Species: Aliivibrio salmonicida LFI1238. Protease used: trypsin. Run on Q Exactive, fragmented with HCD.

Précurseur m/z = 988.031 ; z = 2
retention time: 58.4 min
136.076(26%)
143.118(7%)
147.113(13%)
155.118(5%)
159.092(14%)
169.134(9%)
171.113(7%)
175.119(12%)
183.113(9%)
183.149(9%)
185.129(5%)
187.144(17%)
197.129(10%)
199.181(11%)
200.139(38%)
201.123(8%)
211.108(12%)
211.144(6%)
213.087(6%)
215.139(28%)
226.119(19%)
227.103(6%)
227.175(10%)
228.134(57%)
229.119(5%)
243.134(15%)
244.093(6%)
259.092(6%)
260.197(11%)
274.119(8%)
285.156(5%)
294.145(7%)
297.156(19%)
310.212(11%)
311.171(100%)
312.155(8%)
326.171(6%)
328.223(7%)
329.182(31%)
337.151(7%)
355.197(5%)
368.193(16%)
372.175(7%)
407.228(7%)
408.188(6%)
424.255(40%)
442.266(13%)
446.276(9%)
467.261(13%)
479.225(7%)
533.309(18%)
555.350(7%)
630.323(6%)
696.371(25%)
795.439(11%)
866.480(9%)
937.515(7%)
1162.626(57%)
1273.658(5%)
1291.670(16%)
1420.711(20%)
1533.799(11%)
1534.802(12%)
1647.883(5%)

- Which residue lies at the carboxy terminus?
  The residue is lysine (K).

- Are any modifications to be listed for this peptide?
  None.

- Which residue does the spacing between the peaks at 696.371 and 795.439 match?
  The two peaks differ by 99.068; this matches valine (V), residue mass 99.068.

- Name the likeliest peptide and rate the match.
  NLTLLEEPQAAVYSWIK
Conf.: 0.99

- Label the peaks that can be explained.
  y1 147.113, y2 260.197, y3 446.276, y4 533.309, y5 696.371, y6 795.439, y7 866.480, y8 937.515, y10 1162.626, y11 1291.670, y12 1420.711, y13 1533.799, b2 228.134, b3 329.182, b4 442.266, b5 555.350, y11-H2O 1273.658, b2-NH3 211.108, b3-H2O 311.171, b3-NH3 312.155, b4-H2O 424.255, a2 200.139, int(AV-CO) 143.118, int(AV) 171.113, int(LT-CO) 187.144, int(LT-H2O) 197.129, int(LL-CO) 199.181, int(LT) 215.139, int(PQ) 226.119, int(EP) 227.103, int(LL) 227.175, int(LE) 243.134, int(EE) 259.092, int(SW) 274.119, int(PQA) 297.156, int(LTL-H2O) 310.212, int(LTL) 328.223, int(PQAA) 368.193, int(LEE) 372.175, int(PQAAV) 467.261, int(PQAAVY) 630.323, Y immonium 136.076, W immonium 159.092, y13 M+1 1534.802

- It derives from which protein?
  Heat-shock chaperone protein (VSAL_I1826, B6ENL8), residues 184 to 200.

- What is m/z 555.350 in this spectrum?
  m/z: 555.350 | Ion: b5 | Description: the first 5 residues (NLTLL), charge 1+

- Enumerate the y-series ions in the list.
  y1, y2, y3, y4, y5, y6, y7, y8, y10, y11, y12 and y13.

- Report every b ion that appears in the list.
  b2, b3, b4 and b5.